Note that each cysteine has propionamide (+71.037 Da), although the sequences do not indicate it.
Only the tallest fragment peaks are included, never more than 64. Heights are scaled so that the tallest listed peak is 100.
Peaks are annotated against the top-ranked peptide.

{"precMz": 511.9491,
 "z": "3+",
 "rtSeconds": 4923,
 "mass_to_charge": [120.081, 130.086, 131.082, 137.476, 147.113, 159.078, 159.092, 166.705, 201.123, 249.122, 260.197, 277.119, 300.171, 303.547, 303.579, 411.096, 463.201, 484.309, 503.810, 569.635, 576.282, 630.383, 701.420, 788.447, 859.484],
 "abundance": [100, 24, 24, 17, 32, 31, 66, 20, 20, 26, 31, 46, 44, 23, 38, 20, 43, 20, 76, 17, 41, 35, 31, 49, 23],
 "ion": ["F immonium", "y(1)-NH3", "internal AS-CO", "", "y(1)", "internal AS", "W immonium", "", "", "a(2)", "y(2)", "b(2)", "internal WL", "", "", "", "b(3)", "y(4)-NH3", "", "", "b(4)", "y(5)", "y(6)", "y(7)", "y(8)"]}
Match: FEWLVASAEQLLK
Est. probability: 99%
Molecular formula: C73H112N16O20 | Calculated monoisotopic mass: 1532.8239 Da | Backbone bonds with an ion: 9 of 12 | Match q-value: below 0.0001 | Protein match: Dipeptidyl peptidase 3 (DPP3, A0AAA9T7D8) | Position in protein: 363-375 | Taxon: Bos taurus | Neutral mass: 1532.825 Da | Residues whose order the peaks leave open: F1-E2, E9-L11

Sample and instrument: The sample comes from Bos taurus. The sample: strain: German Holstein; material: kidney cortex and medulla; medium: total mixed ration, 15% crude protein. Protein cleavage by trypsin. For these measurements the instrument was Q Exactive HF.